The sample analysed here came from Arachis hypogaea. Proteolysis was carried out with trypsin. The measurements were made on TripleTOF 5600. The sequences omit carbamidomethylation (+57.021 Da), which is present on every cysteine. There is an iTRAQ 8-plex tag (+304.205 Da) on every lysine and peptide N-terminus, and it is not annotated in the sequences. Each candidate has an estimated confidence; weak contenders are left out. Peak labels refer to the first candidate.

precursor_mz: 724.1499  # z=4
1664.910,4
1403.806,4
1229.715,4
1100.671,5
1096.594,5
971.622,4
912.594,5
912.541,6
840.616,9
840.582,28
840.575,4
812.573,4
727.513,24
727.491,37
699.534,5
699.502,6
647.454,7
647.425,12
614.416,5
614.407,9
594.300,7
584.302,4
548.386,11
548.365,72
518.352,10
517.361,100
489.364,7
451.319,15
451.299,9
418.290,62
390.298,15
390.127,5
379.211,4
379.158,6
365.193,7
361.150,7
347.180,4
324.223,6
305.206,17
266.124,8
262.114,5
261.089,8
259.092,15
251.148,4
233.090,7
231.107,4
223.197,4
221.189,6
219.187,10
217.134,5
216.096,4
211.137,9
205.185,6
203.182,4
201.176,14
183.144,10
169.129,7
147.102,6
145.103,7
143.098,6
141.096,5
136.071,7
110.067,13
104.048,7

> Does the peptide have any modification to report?
No, nothing to report.

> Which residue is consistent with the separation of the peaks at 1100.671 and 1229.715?
The spacing comes out at 129.044. That corresponds to glutamate (E), residue mass 129.043.

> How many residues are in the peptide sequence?
Number of residues: 19.

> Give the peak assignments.
451.319: y1 +K | 548.365: y2 +P | 324.223: y3^2+ +V | 912.541: y5 +HQ | 1403.806: y9 | 1664.910: y11 +FN | 418.290: b1 +I | 517.361: b2 +V | 614.416: b3 +P | 727.491: b4 +L | 840.582: b5 +L | 971.622: b6 +M | 1100.671: b7 +E | 1229.715: b8 +E | 390.298: a1 | 489.364: a2 | 699.502: a4 | 216.096: internal-TN | 251.148: internal-IH | 259.092: internal-EE | 261.089: internal-ME | 266.124: internal-HQ | 361.150: internal-NYT-H2O | 365.193: internal-NIH | 379.158: internal-NYT

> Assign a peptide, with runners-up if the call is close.
1. IVPLLMEEFNYTNIHQVPK [very strong, 99%]